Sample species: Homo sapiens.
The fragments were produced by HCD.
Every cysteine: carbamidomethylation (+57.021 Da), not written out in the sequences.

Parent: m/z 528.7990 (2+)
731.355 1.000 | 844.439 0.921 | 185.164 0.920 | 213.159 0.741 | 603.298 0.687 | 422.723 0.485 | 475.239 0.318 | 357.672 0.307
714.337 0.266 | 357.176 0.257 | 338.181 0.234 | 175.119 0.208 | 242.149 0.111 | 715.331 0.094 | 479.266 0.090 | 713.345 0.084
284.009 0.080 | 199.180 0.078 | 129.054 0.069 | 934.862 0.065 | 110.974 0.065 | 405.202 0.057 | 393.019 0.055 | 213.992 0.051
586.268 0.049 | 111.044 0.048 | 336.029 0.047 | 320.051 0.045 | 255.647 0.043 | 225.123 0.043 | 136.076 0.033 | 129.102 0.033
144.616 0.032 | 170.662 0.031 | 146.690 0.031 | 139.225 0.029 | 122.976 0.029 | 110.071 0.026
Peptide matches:
1. VLIQQHYR (prob. 0.99)
Mods: none
Molecular formula: C48H77N15O12
Calculated monoisotopic mass: 1055.5876 Da
Error: -3.9 ppm
Matched intensity: 79%
Order not fixed by the main ion series: none
Peak assignments:
m/z 731.355: y5+
m/z 844.439: y6+
m/z 185.164: a2+
m/z 213.159: b2+
m/z 603.298: y4+
m/z 422.723: y6++
m/z 475.239: y3+
m/z 357.672: y5-NH3++
m/z 338.181: y2+
m/z 175.119: y1+
m/z 242.149: internal IQ
m/z 479.266: y7++
m/z 586.268: y4-NH3+
m/z 136.076: imm Y
m/z 110.071: imm H